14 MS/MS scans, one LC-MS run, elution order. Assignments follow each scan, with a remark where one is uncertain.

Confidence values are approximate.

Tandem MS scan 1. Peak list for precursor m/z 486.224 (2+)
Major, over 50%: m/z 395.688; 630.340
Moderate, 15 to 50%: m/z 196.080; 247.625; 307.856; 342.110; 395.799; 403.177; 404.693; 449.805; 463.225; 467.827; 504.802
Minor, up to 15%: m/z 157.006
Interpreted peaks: y2 = 342.11; b3 = 403.18; b5 = 630.34; b6(2+) = 395.69
First choice: MRDVKC(+57.02)Y
Assignment confidence: 90%

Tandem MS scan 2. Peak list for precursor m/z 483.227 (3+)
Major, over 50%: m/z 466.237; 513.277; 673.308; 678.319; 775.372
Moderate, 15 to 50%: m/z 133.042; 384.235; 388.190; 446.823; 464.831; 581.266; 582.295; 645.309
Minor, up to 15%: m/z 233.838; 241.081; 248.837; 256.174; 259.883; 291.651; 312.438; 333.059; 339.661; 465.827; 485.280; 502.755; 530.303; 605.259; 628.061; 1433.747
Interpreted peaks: y4 = 466.24; y5 = 581.27; y6 = 678.32; y6(2+) = 339.66; y7 = 775.37; y7(2+) = 388.19; b2 = 256.17; b3 = 384.24; b4 = 513.28; b5 = 673.31; a4 = 485.28; a5 = 645.31; immonium C(cam) = 133.04
First choice: RVQEC(+57.02)PPDGRSF
Assignment confidence: 99%

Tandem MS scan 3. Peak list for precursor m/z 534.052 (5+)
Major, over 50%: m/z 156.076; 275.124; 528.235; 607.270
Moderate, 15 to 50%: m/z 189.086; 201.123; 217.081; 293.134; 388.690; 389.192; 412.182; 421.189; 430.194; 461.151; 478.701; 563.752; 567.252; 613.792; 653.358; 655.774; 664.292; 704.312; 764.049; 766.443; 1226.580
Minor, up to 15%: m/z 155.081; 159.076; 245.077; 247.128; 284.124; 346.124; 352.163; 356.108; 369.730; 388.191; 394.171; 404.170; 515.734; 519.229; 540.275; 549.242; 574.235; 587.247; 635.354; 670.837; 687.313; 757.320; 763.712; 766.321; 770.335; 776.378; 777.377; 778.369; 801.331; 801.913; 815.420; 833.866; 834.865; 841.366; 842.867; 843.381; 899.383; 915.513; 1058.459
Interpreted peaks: y14(2+) = 776.38; b2 = 217.08; b11 = 1226.58; b11(2+) = 613.79; b5-H2O = 574.24; a2 = 189.09
First choice: SEPMFVDAHVIPDGTDPNDAKVYF with an M+2 precursor
Assignment confidence: 30%

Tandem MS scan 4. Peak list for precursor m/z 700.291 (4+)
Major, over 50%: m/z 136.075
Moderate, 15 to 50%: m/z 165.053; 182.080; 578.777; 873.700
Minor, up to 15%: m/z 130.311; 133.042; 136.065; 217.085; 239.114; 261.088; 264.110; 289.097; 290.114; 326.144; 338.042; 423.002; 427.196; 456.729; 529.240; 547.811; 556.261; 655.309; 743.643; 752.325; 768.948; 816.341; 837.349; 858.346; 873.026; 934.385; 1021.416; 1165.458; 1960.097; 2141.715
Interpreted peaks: y1 = 182.08; b3 = 326.14; b4 = 427.20; b6 = 655.31; b9(2+) = 529.24; b10(2+) = 578.78; b15(2+) = 837.35; b24(3+) = 873.03; y8-NH3 = 934.39; y9-NH3 = 1021.42; y11-NH3 = 1165.46; TH internal = 239.11; C(+57.02)Q internal = 289.10; immonium C(cam) = 133.04; immonium Y = 136.08
First choice: STHTLDK(+57.02)C(+57.02)GVC(+57.02)QGDGSSC(+57.02)THVTGNY
Assignment confidence: 35%

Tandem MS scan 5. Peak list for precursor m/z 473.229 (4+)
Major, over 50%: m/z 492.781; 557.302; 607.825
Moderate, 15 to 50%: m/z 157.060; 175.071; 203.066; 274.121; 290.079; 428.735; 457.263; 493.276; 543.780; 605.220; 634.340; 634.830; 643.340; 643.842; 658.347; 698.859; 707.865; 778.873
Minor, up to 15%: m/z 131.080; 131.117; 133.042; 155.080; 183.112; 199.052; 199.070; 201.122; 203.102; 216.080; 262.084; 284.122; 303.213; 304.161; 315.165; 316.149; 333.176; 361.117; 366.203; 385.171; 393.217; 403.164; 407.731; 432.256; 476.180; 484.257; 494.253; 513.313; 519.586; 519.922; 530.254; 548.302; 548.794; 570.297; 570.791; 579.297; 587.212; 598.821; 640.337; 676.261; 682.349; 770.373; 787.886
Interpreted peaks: y2 = 303.21; y3 = 432.26; y5 = 658.35; y6(2+) = 407.73; y7(2+) = 457.26; y8(2+) = 492.78; y9(2+) = 557.30; y10(2+) = 607.83; y11(2+) = 643.34; y12(2+) = 707.87; y13(2+) = 787.89; b2 = 203.07; b3 = 316.15; b4 = 476.18; b5 = 605.22; b6 = 676.26; y5-H2O = 640.34; y9-H2O(2+) = 548.30; y9-NH3(2+) = 548.79; y10-H2O(2+) = 598.82; y11-H2O(2+) = 634.34; y11-NH3(2+) = 634.83; y12-H2O(2+) = 698.86; y13-H2O(2+) = 778.87; b5-H2O = 587.21; a2 = 175.07; C(+57.02)E-CO internal = 262.08; LC(+57.02) internal = 274.12; C(+57.02)E internal = 290.08; C(+57.02)EA internal = 361.12; LC(+57.02)E internal = 403.16; immonium C(cam) = 133.04; y11(2+) isotope = 643.84
First choice: SDLC(+57.02)EATEAVRPEERK
Assignment confidence: 99%

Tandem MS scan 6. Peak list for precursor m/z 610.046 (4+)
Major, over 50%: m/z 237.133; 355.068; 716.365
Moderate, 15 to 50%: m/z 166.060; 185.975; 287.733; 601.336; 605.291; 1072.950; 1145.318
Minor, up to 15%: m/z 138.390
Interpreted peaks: y5 = 601.34; y6 = 716.37; b2 = 237.13
First choice: VHISSKPC(+57.02)DLHC(+57.02)STVDGQRQL
Assignment confidence: 60%

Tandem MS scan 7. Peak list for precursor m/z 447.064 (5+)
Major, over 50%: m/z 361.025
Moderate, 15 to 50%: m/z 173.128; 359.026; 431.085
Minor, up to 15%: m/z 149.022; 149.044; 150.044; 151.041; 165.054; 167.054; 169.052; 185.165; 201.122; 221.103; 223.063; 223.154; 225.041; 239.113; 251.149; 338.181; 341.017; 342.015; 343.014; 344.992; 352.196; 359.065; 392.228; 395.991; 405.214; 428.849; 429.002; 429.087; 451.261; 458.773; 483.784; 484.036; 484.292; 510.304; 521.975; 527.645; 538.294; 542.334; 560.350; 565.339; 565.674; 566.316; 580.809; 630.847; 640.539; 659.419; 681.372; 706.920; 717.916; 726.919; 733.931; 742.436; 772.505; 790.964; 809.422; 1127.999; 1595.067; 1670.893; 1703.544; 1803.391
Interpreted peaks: y4 = 560.35; y5 = 659.42; y6 = 772.51; y12(2+) = 706.92; y13(2+) = 742.44; y14(2+) = 790.96; y14(3+) = 527.65; y15(3+) = 565.34; b2 = 201.12; b5 = 538.29; y4-H2O = 542.33; y13-NH3(2+) = 733.93; a2 = 173.13; a5 = 510.30; VTH internal = 338.18; THI internal = 352.20; y15(3+) isotope = 565.67
First choice: SLVTHIPAGARDIQIVERKK
Assignment confidence: 90%

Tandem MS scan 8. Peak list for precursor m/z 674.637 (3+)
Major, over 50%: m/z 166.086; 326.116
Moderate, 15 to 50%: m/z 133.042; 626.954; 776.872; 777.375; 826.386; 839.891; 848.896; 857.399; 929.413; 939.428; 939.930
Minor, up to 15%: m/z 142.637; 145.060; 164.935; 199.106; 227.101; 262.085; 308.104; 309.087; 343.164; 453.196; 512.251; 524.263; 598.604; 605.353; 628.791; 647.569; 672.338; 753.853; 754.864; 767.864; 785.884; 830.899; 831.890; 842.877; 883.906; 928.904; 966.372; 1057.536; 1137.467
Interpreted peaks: y1 = 166.09; y2 = 326.12; y8 = 966.37; y14(2+) = 826.39; y16(2+) = 939.43; b2 = 145.06; b14(2+) = 754.86; b16(2+) = 848.90; b17(2+) = 928.90; y2-H2O = 308.10; b16-H2O(2+) = 839.89; PPEE internal = 453.20; immonium C(cam) = 133.04; y16(2+) isotope = 939.93
First choice: SGPEC(+57.02)GLARKPPEESTC(+57.02)F
Assignment confidence: 90%

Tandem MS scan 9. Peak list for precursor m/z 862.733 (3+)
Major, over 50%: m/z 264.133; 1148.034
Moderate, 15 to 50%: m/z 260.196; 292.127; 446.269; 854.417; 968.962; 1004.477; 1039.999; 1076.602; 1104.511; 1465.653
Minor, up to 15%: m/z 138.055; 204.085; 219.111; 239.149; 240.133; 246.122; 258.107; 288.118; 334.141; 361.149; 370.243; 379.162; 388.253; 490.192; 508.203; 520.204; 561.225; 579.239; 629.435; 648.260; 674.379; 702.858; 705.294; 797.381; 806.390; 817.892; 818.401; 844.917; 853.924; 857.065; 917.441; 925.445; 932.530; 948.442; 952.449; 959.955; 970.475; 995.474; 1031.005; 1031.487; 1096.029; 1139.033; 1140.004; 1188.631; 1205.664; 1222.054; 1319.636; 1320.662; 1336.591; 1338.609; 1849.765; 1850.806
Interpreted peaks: y4 = 446.27; y6 = 674.38; y12(2+) = 702.86; y14(2+) = 817.89; y16(2+) = 925.45; y17(2+) = 968.96; y18(2+) = 1004.48; y19(2+) = 1040.00; y20(2+) = 1104.51; y21(2+) = 1148.03; b2 = 292.13; b3 = 379.16; b4 = 508.20; b5 = 579.24; y17-H2O(2+) = 959.96; y18-H2O(2+) = 995.47; y19-H2O(2+) = 1031.01; y19-NH3(2+) = 1031.49; y21-H2O(2+) = 1139.03; b3-H2O = 361.15; b4-H2O = 490.19; b5-H2O = 561.23; a2 = 264.13; parent-NH3(3+) = 857.07; QE internal = 258.11; SEA internal = 288.12
First choice: (+57.02)-SFSEAASQSTESTERQELDSARL
Assignment confidence: 25%

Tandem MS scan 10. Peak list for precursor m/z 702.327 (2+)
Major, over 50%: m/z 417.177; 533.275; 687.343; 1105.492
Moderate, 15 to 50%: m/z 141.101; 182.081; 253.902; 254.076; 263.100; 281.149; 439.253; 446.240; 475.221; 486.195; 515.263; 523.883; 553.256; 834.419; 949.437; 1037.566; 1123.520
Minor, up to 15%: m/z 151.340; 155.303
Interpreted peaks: y1 = 182.08; y2 = 281.15; b3 = 446.24; b4 = 533.28; b6 = 687.34; b7 = 834.42; b8 = 949.44; b8(2+) = 475.22; b10 = 1123.52; b4-H2O = 515.26; b10-H2O = 1105.49; b10-H2O(2+) = 553.26; FD internal = 263.10; PGFD internal = 417.18
First choice: (+57.02)-KM(+15.99)LSPGFDSSVY
Assignment confidence: 45%
Not ruled out: K(+57.02)M(+15.99)LSPGFDSSVY (prob. 30%)
These differ only in where the modification sits.

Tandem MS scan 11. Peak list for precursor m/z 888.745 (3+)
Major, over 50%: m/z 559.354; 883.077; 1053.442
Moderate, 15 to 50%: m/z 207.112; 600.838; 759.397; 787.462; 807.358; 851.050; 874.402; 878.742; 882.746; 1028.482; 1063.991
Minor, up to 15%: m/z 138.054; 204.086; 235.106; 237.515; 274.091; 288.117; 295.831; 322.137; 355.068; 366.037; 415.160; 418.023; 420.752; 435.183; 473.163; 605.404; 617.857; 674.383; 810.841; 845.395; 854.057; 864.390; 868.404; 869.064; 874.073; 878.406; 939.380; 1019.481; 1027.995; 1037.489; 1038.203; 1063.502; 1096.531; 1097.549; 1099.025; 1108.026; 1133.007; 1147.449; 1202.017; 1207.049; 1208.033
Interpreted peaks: y5 = 559.35; y6 = 674.38; y7 = 787.46; y10(2+) = 600.84; y13(2+) = 759.40; y20(2+) = 1096.53; b2 = 235.11; b3 = 322.14; b4 = 473.16; b11 = 1147.45; b15(2+) = 810.84; b17(2+) = 939.38; b19(2+) = 1053.44; y22-NH3(2+) = 1207.05; b22-NH3(2+) = 1202.02; a2 = 207.11; parent-H2O(3+) = 882.75; parent-NH3(3+) = 883.08
First choice: SFSEAASQSTESTERQELDSARLL with a sodium ion in place of a proton (+21.982 Da); the site is not settled
Assignment confidence: 40%

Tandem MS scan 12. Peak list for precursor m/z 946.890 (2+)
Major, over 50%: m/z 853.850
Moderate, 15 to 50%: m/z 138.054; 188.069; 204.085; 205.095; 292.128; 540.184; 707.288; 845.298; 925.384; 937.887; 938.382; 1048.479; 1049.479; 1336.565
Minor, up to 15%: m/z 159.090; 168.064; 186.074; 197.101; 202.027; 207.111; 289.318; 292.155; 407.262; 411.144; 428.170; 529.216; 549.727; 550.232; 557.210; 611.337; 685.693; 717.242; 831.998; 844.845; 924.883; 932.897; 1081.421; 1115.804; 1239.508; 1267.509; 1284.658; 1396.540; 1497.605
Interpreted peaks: y1 = 205.10; y2 = 292.13; y8 = 1048.48; y10 = 1336.57; b4 = 428.17; b5 = 557.21; b6 = 717.24; b7 = 845.30; b9(2+) = 549.73; b11(2+) = 707.29; b14(2+) = 844.85; b4-NH3 = 411.14; b5-NH3 = 540.18; b9-NH3 = 1081.42; b10-NH3 = 1267.51; b11-NH3 = 1396.54; b12-NH3 = 1497.61; a5 = 529.22; parent-H2O(2+) = 937.89; parent-NH3(2+) = 938.38; immonium W = 159.09; b9(2+) isotope = 550.23; y8 isotope = 1049.48
First choice: C(+39.99)AGREC(+57.02)QPRWETSSW
Assignment confidence: 70%

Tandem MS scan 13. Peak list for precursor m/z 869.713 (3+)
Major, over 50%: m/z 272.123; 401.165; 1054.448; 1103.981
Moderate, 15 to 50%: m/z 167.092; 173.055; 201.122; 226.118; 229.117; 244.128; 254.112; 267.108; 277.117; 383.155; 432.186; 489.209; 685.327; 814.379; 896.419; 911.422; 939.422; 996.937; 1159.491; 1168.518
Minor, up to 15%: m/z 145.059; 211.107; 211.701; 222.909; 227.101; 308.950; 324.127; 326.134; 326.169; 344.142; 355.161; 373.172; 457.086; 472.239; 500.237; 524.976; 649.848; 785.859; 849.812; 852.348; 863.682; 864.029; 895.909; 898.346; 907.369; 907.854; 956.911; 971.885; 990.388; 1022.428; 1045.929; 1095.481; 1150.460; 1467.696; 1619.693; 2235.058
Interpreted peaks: y3 = 489.21; y5 = 685.33; y6 = 814.38; y7 = 911.42; y14(2+) = 895.91; y15(2+) = 939.42; y16(2+) = 996.94; y17(2+) = 1054.45; y18(2+) = 1103.98; y19(2+) = 1168.52; b2 = 173.06; b3 = 272.12; b4 = 401.17; b5 = 500.24; y2-H2O = 277.12; y17-NH3(2+) = 1045.93; y18-NH3(2+) = 1095.48; y19-H2O(2+) = 1159.49; b3-H2O = 254.11; b4-H2O = 383.16; a2 = 145.06; a3 = 244.13; a4 = 373.17; a5 = 472.24; parent-NH3(3+) = 864.03; VE-CO internal = 201.12; VE-H2O internal = 211.11; PE internal = 227.10; VE internal = 229.12; H(+57.02)E internal = 324.13; EVD-H2O internal = 326.13; EPV internal = 326.17; EVD internal = 344.14
First choice: DGVEVDDSYC(+57.02)DALTRPEPVH(+57.02)EF
Assignment confidence: 70%

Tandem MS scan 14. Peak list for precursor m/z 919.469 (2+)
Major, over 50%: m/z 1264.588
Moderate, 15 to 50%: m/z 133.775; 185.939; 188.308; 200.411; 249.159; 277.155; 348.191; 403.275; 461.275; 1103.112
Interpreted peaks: y12 = 1264.59; b2 = 277.16; b3 = 348.19; b4 = 461.28; a2 = 249.16
First choice: IYAILPDGEVVGDSARY
Assignment confidence: 90%

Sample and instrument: The material is from Mus musculus. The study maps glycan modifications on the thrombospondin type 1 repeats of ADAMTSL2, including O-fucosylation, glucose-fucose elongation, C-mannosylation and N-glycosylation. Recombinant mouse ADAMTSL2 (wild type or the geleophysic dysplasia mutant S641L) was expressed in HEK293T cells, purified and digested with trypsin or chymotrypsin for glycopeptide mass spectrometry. Sample conditions: strain: HEK293T (expression host); material: purified recombinant ADAMTSL2-Myc-6xHis protein. Proteolytic enzyme: chymotrypsin. Mass spectrometer: Q Exactive. Fragmentation method: HCD.